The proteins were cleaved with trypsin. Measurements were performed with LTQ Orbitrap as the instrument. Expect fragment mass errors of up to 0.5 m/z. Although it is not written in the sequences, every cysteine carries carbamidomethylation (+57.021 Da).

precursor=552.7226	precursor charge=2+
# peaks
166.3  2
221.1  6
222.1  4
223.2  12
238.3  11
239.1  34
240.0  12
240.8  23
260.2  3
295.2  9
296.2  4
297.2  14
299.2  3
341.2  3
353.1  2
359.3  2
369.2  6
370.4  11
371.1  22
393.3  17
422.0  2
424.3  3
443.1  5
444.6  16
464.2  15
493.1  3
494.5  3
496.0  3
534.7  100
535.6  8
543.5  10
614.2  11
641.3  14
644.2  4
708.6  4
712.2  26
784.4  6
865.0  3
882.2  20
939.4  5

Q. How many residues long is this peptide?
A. Residues: 10.

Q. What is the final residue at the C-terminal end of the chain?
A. F, phenylalanine.

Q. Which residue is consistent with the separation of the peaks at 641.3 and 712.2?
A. They sit 70.9 apart, and that matches alanine (A) (residue mass 71.0).

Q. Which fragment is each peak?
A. 166.3 is y1; 223.2 is y2; 299.2 is b3-H3PO4; 369.2 is a3; 393.3 is y4; 464.2 is y5; 614.2 is b6-H3PO4; 641.3 is b5; 708.6 is y7; 712.2 is b6; 784.4 is b8-H3PO4; 882.2 is b8; 939.4 is b9

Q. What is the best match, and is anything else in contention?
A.
#1 S(+79.97)NDPFAGLGF: 99%

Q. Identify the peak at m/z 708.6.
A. That's y7 at m/z 708.6, in other words the last 7 residues (PFAGLGF), charge 1+.